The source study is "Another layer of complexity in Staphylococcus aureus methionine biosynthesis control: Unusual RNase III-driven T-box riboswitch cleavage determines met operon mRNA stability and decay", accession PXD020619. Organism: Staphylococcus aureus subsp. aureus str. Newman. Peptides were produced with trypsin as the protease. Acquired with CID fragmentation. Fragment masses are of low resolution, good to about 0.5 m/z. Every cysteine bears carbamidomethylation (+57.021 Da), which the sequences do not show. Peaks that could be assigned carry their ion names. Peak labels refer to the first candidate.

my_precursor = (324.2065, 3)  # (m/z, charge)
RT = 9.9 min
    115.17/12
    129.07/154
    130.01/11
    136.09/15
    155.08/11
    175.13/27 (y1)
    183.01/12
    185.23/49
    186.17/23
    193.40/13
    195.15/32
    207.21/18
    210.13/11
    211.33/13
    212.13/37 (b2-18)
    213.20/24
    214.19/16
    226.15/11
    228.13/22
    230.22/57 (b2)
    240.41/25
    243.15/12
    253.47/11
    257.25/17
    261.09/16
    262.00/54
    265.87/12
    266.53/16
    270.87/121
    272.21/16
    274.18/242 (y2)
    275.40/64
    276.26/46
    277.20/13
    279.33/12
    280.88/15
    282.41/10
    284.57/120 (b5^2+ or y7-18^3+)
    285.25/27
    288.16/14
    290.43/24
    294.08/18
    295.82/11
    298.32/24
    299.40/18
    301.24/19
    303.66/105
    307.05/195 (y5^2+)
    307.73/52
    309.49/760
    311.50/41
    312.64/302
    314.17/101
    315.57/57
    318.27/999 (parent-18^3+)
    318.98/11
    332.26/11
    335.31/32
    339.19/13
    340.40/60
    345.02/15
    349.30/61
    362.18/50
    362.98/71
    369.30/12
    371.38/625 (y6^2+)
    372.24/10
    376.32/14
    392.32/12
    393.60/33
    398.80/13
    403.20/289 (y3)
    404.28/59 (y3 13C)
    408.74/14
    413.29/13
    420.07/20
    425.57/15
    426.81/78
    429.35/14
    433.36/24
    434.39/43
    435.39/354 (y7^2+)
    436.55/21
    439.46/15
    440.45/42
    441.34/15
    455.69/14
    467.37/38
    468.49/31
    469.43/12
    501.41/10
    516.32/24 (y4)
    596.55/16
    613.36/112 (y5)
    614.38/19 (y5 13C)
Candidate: TKKPLEVR (secure, 99%)
Theoretical neutral mass: 969.5971 Da | Bonds covered: 7 of 7 | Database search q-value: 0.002 | Taxon: Staphylococcus aureus | Neutral mass: 969.598 Da | Specificity: one end was not made by the enzyme | Stretches of unproven order: none